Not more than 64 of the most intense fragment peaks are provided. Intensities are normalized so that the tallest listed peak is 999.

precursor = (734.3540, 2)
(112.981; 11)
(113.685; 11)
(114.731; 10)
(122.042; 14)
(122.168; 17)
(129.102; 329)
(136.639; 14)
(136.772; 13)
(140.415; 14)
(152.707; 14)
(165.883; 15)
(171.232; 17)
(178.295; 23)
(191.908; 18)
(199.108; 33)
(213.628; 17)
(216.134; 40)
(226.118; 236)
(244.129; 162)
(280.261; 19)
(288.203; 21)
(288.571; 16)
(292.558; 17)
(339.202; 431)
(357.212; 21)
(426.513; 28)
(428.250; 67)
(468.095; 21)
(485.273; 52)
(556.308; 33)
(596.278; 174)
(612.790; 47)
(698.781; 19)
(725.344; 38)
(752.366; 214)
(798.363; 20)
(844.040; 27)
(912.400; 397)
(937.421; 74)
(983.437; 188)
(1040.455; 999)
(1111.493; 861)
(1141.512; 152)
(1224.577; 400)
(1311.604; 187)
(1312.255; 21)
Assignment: [Carbamidomethyl]-VSLAGAC[Carbamidomethyl]GVGGYGSR, probability 0.70 / anything else, probability 0.30
Measured neutral mass: 1466.693 Da
Fragment annotation: 129.102 = a1 | 216.134 = a2 | 226.118 = b2-H2O | 244.129 = b2 | 339.202 = b3-H2O | 357.212 = b3 | 428.250 = b4 | 485.273 = b5 | 556.308 = b6 | 596.278 = y6 | 612.790 = y13 2+ | 725.344 = precursor-H2O 2+ | 752.366 = y8 | 912.400 = y9 | 983.437 = y10 | 1040.455 = y11 | 1111.493 = y12 | 1224.577 = y13 | 1311.604 = y14

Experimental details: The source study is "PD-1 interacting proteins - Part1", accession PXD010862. This sample is of Mus musculus origin. Sample details: material: CD4+ effector T cells; extract: Strep-Tactin affinity purification of PD-1 complexes. The proteins underwent trypsin digestion. Spectra from Orbitrap Fusion Lumos. Fragment m/z values are singly charged equivalents where a charge could be assigned, and as recorded otherwise.